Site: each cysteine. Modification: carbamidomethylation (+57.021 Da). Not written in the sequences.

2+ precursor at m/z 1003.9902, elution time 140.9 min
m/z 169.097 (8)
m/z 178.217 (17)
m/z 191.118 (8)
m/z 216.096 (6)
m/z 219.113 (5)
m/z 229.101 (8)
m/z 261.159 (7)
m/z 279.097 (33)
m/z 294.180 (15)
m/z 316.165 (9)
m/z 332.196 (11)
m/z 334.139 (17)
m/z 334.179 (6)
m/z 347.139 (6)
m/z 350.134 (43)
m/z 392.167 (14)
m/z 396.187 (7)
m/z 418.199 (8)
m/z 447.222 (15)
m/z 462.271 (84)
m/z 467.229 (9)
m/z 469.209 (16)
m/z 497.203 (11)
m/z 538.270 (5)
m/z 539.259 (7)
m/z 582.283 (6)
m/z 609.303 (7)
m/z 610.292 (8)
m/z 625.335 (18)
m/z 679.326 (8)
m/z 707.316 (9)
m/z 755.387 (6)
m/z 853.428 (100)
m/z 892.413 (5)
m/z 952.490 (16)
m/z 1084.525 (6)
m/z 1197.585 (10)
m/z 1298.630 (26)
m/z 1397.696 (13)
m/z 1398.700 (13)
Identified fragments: [(294.180, "y2"), (462.271, "y4"), (625.335, "y5"), (853.428, "y7"), (952.490, "y8"), (1197.585, "y10"), (1298.630, "y11"), (1397.696, "y12"), (279.097, "b2"), (350.134, "b3"), (497.203, "b4"), (610.292, "b5"), (469.209, "a4"), (169.097, "int PA"), (191.118, "int AF-CO"), (216.096, "int TN"), (219.113, "int AF"), (229.101, "int PM"), (261.159, "int FL"), (316.165, "int PAF"), (332.196, "int AFL"), (334.139, "int DAF"), (347.139, "int TNM"), (447.222, "int DAFL"), (1398.700, "y12 13C")]
Peptide: YDAFLVTNMVPMYPAFK 0.99
Mods: none
Formula: C96H139N19O24S2
Calculated mass: 2005.9682 Da
Mass error: -1.2 ppm
Backbone bonds with an ion: 11 of 16
From protein: Autotaxin (ENPP2, Q13822)
Location: 694-710
Precursor neutral mass: 2005.966 Da
Order not shown by the fragments: Y1-D2, N8-M9, P11-M12, P14-A15, F16-K17

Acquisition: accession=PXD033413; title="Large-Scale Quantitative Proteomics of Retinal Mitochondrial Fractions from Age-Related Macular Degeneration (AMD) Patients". This sample is of Homo sapiens origin. Experimental condition: material: retinal pigment epithelium, organelle-enriched fraction; clinical group: no AMD (Minnesota Grading System stage 1). The digest was prepared with trypsin. Measurements were performed with Orbitrap Fusion Lumos as the instrument.